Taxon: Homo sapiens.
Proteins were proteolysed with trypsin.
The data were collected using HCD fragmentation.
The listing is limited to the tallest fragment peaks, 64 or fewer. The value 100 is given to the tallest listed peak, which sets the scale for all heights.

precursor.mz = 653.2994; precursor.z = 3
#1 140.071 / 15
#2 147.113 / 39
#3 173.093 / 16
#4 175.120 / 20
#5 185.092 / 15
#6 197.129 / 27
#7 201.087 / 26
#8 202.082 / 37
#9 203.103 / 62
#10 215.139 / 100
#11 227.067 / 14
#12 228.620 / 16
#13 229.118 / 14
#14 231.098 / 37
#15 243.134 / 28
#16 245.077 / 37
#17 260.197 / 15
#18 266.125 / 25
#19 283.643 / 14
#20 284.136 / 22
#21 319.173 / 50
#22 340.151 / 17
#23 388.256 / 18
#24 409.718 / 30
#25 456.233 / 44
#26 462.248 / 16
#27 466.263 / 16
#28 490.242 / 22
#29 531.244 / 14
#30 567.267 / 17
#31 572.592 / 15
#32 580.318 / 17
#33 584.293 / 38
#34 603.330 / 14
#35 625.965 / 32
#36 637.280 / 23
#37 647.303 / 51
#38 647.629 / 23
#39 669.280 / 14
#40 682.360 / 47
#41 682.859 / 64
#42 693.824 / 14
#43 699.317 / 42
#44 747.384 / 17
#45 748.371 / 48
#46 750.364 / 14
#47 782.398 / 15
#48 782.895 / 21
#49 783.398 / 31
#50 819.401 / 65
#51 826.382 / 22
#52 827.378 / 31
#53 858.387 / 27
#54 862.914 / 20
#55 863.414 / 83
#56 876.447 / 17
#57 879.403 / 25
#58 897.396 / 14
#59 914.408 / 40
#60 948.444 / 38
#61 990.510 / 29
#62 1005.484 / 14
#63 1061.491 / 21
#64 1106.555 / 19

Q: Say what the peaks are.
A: a2 = 215.14, parent-H2O 3+ = 647.30, y3 = 319.17, y4 = 456.23, y6 = 699.32, y8 = 914.41, y5 = 584.29, y7 = 827.38, b2 = 243.13, y15 2+ = 858.39, internal AGH = 266.13, b8-H2O = 879.40, parent-NH3 3+ = 647.63, y11-CH4SO 2+ = 637.28, y5-NH3 2+ = 284.14, y15-CH4SO 2+ = 826.38, b5-H2O = 490.24, y9 = 1061.49, y1 = 175.12, y5-NH3 = 567.27, y4 2+ = 228.62, y15 3+ = 572.59, y5-H2O 2+ = 283.64, y11 2+ = 669.28, y9 2+ = 531.24, b7-H2O = 750.36, b6-H2O = 603.33

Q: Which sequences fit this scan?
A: EIAGHIM(ox)EFSQDQHGSR
Est. probability: 99%
Other candidates: none close